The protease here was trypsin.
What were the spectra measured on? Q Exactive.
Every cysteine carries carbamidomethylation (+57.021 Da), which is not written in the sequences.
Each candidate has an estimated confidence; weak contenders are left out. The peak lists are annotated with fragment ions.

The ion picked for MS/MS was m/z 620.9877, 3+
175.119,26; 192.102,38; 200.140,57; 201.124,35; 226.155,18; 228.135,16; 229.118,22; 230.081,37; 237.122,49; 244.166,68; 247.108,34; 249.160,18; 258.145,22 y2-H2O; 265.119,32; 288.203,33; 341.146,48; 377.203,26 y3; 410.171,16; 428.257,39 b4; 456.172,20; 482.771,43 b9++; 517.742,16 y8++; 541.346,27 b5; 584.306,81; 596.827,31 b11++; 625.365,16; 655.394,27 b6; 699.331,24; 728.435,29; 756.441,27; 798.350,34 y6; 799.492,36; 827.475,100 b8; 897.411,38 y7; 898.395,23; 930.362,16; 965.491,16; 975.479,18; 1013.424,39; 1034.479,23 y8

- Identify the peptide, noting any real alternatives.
  RGITINATHVEYETEK (99%)

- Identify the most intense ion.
  The peak at m/z 827.475 comes from b8, that is, the first 8 residues (RGITINAT), charge 1+.

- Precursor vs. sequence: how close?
  The m/z calculates to 620.9865, so the error is +1.9 ppm.

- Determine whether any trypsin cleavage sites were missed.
  The enzyme failed to cut after R1, giving a count of 1.

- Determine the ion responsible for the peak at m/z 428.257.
  The peak at m/z 428.257 belongs to b4, i.e. the first 4 residues (RGIT), charge 1+.